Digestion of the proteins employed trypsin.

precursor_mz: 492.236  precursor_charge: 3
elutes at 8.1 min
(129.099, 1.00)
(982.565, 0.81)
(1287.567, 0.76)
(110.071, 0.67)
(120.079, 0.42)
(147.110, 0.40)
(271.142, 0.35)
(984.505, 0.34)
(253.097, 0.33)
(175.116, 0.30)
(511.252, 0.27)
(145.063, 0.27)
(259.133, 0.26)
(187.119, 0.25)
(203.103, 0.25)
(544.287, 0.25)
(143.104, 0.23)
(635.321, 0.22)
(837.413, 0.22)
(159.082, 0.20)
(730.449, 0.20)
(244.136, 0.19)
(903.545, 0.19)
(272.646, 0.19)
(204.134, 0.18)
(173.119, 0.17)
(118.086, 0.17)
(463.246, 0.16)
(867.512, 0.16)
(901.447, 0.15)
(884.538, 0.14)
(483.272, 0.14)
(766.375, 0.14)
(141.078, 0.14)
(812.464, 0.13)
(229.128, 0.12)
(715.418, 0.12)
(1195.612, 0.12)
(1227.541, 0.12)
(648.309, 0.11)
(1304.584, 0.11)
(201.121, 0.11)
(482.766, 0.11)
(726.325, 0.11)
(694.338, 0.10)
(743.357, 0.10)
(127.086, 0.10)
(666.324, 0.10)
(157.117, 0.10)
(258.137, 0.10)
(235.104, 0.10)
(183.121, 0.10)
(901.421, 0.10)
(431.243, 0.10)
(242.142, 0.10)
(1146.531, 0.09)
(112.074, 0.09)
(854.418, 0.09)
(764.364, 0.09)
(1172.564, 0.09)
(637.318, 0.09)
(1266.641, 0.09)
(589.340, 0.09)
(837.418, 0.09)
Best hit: SGASTGIHEALEM[+15.9949]R
How sure: probable, 90%
Mods: oxidation on M13
Calculated monoisotopic mass: 1473.6882 Da
Matched intensity: 13%
Observed mass: 1473.686 Da
Peptide ends: one end was not made by the enzyme
Order taken from the database: A3-S4, T5-I7, A10-R14
Fragment matches: 110.071 (imm H) | 145.063 (b2) | 635.321 (y5) | 694.338 (y13²⁺) | 764.364 (y6) | 901.421 (y7) | 1172.564 (y10) | 1195.612 (y11-CH4SO) | 1266.641 (y12-CH4SO)